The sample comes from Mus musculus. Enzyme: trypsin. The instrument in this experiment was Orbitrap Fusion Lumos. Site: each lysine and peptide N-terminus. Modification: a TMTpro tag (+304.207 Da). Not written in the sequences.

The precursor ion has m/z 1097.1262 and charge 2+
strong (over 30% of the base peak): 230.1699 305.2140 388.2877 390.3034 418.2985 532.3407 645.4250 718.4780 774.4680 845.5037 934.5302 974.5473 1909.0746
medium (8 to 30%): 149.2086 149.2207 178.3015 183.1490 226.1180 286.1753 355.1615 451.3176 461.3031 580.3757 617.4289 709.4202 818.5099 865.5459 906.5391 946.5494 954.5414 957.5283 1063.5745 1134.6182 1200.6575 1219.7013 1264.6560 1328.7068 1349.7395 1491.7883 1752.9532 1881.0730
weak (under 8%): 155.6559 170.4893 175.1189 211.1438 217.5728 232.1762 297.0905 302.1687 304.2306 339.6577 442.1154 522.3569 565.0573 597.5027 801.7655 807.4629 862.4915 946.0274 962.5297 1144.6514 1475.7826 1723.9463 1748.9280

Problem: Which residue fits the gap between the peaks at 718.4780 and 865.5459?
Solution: The spacing of 147.0679 matches phenylalanine (F), whose residue mass is 147.0684.

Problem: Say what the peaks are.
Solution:
* 183.1490 = internal-PI-28
* 211.1438 = internal-PI
* 226.1180 = internal-PQ
* 286.1753 = y3
* 305.2140 = cleaved tag
* 355.1615 = internal-EPQ
* 390.3034 = a1
* 418.2985 = b1
* 532.3407 = b2
* 580.3757 = internal-FK
* 617.4289 = a3
* 645.4250 = b3
* 709.4202 = internal-EFK
* 718.4780 = y4
* 774.4680 = b4
* 845.5037 = b5
* 865.5459 = y5
* 934.5302 = internal-PQEFK
* 946.0274 = b11-17^2+
* 946.5494 = a6
* 954.5414 = b11^2+
* 957.5283 = b6-17
* 974.5473 = b6
* 1219.7013 = y8
* 1328.7068 = b9
* 1475.7826 = b10

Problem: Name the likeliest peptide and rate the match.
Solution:
#1 INLEAEPQEFKPIG - confident, 99%

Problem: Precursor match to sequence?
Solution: Theory gives m/z 1097.1242; the error is then +1.8 ppm.

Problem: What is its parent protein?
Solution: PDZ and LIM domain protein 3 (Pdlim3, O70209), residues 103 to 116.